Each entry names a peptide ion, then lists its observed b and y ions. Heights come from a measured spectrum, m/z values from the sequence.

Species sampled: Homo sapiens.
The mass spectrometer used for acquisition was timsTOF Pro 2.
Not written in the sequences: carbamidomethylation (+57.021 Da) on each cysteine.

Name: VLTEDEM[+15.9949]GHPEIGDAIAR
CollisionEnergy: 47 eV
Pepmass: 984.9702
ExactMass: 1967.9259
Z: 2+
MZ: [430.277, 602.326, 687.320, 715.410, 844.452, 891.376, 941.505, 1028.435, 1078.564, 1135.585, 1254.531, 1282.621]
rel: [25, 51, 100, 28, 69, 21, 57, 31, 22, 13, 30, 18]
ion: ["y_4", "y_6", "b_6", "y_7", "y_8", "b_8", "y_9", "b_9", "y_10", "y_11", "b_11", "y_12"]

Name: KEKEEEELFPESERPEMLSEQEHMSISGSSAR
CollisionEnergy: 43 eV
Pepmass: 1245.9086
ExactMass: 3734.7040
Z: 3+
MZ: [386.240, 644.325, 677.358, 773.368, 1015.494, 1162.563, 1287.582, 1288.097]
rel: [92, 77, 54, 100, 64, 75, 76, 68]
ion: ["b_3", "b_5", "y_7", "b_6", "b_8", "b_9", "y_23++", "b_21++"]

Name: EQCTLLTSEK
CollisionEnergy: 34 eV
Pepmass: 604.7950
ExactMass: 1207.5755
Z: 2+
MZ: [276.155, 363.187, 418.139, 464.235, 577.319, 690.403, 791.451, 951.482]
rel: [30, 74, 54, 72, 68, 81, 39, 100]
ion: ["y_2", "y_3", "b_3", "y_4", "y_5", "y_6", "y_7", "y_8"]

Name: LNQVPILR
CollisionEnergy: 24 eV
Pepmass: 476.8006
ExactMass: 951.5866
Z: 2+
MZ: [228.134, 288.203, 356.193, 401.287, 552.314, 597.408, 725.467, 778.482]
rel: [15, 27, 20, 11, 16, 22, 100, 18]
ion: ["b_2", "y_2", "b_3", "y_3", "b_5", "y_5", "y_6", "b_7"]

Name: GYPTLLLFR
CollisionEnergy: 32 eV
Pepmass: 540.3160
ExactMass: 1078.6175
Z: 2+
MZ: [322.187, 419.193, 435.271, 532.277, 548.355, 645.361, 661.440, 762.487, 859.540]
rel: [10, 7, 32, 5, 70, 4, 67, 100, 88]
ion: ["y_2", "b_4", "y_3", "b_5", "y_4", "b_6", "y_5", "y_6", "y_7"]

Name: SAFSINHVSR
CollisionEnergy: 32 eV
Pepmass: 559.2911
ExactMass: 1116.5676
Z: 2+
MZ: [262.151, 361.219, 498.278, 612.321, 725.405, 757.363, 812.437, 959.506, 1030.543]
rel: [73, 38, 58, 29, 73, 20, 100, 27, 23]
ion: ["y_2", "y_3", "y_4", "y_5", "y_6", "b_7", "y_7", "y_8", "y_9"]

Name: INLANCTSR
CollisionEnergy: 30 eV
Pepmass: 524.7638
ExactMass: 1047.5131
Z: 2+
MZ: [341.218, 363.199, 523.229, 526.298, 637.272, 708.309, 787.377, 821.393, 935.436]
rel: [58, 50, 51, 62, 39, 100, 28, 49, 41]
ion: ["b_3", "y_3", "y_4", "b_5", "y_5", "y_6", "b_7", "y_7", "y_8"]

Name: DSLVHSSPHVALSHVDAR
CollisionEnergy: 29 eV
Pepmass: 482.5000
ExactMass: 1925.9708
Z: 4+
MZ: [246.156, 299.159, 316.150, 361.183, 363.674, 399.217, 434.735, 460.251, 484.270, 552.278, 565.783, 597.310, 622.325, 639.310, 684.342, 688.357, 797.426, 868.464, 967.532, 1201.644]
rel: [64, 64, 34, 37, 100, 82, 56, 38, 32, 28, 27, 44, 32, 37, 22, 31, 30, 48, 21, 39]
ion: ["y_2", "y_5++", "b_3", "y_3", "b_7++", "y_7++", "y_8++", "y_4", "y_9++", "b_5", "b_11++", "y_5", "b_12++", "b_6", "y_6", "y_13++", "y_7", "y_8", "y_9", "y_11"]

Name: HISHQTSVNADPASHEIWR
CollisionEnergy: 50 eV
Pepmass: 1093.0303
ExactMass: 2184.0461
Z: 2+
MZ: [827.416, 898.453, 995.506, 1004.491, 1075.528, 1181.570, 1190.555, 1295.613]
rel: [40, 40, 100, 59, 53, 51, 28, 45]
ion: ["y_6", "y_7", "y_8", "b_9", "b_10", "y_10", "b_11", "y_11"]

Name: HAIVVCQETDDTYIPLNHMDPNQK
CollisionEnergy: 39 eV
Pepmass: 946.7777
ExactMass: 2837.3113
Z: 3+
MZ: [421.256, 486.267, 492.222, 519.755, 520.324, 597.290, 601.294, 680.355, 685.306, 732.334, 735.364, 766.838, 869.393, 937.456, 1177.033, 1193.573, 1209.539, 1369.605, 1645.753]
rel: [71, 100, 61, 39, 50, 73, 23, 54, 55, 52, 33, 43, 35, 48, 73, 40, 56, 28, 23]
ion: ["b_4", "y_4", "y_8++", "b_9++", "b_5", "y_10++", "y_5", "b_6", "b_12++", "y_6", "y_12++", "b_13++", "y_7", "b_8", "b_20++", "y_10", "y_20++", "b_12", "b_14"]

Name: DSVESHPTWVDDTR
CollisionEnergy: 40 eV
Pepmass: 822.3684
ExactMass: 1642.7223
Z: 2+
MZ: [655.268, 791.368, 989.469, 1213.560, 1253.543]
rel: [49, 41, 100, 37, 38]
ion: ["b_6", "y_6", "y_8", "y_10", "b_11"]